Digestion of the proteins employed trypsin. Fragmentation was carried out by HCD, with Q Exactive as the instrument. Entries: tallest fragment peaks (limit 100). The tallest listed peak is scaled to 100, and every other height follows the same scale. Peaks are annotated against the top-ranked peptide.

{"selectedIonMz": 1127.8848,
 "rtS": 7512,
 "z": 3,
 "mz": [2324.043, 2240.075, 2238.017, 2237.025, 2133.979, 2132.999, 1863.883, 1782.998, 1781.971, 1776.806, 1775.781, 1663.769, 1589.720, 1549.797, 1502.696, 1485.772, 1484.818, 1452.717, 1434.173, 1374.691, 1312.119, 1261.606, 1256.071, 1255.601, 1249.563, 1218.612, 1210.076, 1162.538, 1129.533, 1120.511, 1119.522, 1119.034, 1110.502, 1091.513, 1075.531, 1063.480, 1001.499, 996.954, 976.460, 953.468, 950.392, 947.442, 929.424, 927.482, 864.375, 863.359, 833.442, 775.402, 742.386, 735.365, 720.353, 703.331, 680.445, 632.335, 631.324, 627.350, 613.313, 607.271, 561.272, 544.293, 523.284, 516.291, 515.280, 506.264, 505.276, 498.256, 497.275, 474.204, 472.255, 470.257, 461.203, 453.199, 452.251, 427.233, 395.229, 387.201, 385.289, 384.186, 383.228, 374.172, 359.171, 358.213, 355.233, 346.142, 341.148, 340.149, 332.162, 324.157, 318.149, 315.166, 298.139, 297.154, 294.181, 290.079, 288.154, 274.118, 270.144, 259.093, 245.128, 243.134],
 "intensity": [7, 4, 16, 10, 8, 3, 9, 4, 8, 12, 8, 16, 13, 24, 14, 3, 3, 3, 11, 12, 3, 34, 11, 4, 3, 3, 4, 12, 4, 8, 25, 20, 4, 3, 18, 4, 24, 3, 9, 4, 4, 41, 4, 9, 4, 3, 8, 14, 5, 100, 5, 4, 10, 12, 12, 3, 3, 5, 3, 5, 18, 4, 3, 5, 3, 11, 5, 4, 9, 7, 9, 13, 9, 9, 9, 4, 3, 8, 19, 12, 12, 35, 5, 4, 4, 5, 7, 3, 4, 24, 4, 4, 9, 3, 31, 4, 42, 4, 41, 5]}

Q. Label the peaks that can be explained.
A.
y2 +FK: 294.181
y3 +T: 395.229
y4 +Q: 523.284
y6 +PD: 735.365
y8 +PD: 947.442
y9 +K: 1075.531
y11 +GE: 1261.606
y12 +I: 1374.691
y14 +C(+57.02)E: 1663.769
y16 +SL: 1863.883
y17++ +E: 996.954
y19 +PF: 2237.025
y19++: 1119.034
y20 +S: 2324.043
y20++: 1162.538
y21++ +W: 1255.601
y22++ +L: 1312.119
y24++ +PF: 1434.173
b3 +SLS: 288.154
b5 +LN: 515.280
y4-H2O: 505.276
y4-NH3: 506.264
y8-H2O: 929.424
y19-NH3++: 1110.502
b3-H2O: 270.144
b4-H2O: 383.228
b5-H2O: 497.275
b5-NH3: 498.256
b7-NH3: 742.386
int EI: 243.134
int PF: 245.128
int WS: 274.118
int C(+57.02)E: 290.079
int SLN-H2O: 297.154
int SLN: 315.166
int SPF: 332.162
int PDQ: 341.148
int PFL: 358.213
int NPF: 359.171
int PFE: 374.172
int LWS: 387.201
int SPFE: 461.203
int LNPF: 472.255
int PFLW: 544.293
int PFLWS: 631.324
y19 M+1: 2238.017

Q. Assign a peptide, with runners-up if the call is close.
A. SLSLNPFLWSPFESLC(+57.02)EIGEKPDPDQTFK
Assignment confidence: firm, 99%

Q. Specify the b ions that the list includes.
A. b3 and b5.

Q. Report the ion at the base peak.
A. Identity of m/z 735.365: y6 - the last 6 residues (PDQTFK), charge 1+.